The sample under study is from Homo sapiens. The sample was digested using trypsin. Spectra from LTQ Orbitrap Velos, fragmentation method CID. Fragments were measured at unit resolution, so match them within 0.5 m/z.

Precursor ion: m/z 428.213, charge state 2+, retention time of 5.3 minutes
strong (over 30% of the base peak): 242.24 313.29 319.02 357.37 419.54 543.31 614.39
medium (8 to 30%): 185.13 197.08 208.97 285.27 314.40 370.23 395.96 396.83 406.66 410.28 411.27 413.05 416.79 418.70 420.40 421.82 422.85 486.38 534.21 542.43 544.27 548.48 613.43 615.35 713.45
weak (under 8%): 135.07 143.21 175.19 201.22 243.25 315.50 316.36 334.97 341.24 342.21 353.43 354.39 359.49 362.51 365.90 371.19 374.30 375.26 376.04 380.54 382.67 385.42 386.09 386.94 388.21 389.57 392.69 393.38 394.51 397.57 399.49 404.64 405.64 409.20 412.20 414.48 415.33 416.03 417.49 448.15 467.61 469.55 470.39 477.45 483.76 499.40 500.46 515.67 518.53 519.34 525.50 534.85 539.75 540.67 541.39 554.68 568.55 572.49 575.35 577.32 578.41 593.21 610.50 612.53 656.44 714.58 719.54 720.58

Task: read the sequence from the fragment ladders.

Charge 2+ and m/z 428.213 put the neutral mass of the precursor at 854.411 Da.

Stepping through the y ions from the C-terminus, beginning from water plus a proton (19.018):
y? 185.13: +166.11 = a stretch of undetermined residues
y? 357.37: +172.24 = perhaps A + T, or D + G (order unknown)
y? 486.38: +129.01 = E
y? 543.31: +56.93 = G
y? 614.39: +71.08 = A
y? 713.45: +99.06 = V
Final y -> MH+: 141.97 = possibly A + A

Reading the b ions from the N-terminus, with a proton (1.007) as the start:
b2 143.21: +142.20 = possibly A + A
b4 313.29: +170.08 = perhaps A + V, or G + L/I (order unknown)
b5 370.23: +56.94 = G
b6 499.40: +129.17 = E
How far from the last b ion to MH+ minus water? 338.01 = a stretch of undetermined residues

The steps fix {142.20}VAGE{172.24}{166.11}, where a mass stands for residues that they leave open.

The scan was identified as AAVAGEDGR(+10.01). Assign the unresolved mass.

142.20 = AA (calculated 142.074)
172.24 = DG (calculated 172.048)
166.11 = R(+10.01) (calculated 166.109)
Its calculated mass is 854.412 Da, and the precursor gives 854.411.

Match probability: 0.99
Labelled peaks: 543.31 y5, 357.37 y3, 614.39 y6, 419.54 precursor-H2O 2+, 313.29 b4, 242.24 y2 or b3, 713.45 y7, 544.27 y5 M+1, 615.35 y6 M+1, 370.23 b5, 285.27 a4, 486.38 y4, 185.13 y1, 714.58 y7 M+1, 499.40 b6, 143.21 b2, 371.19 b5 M+1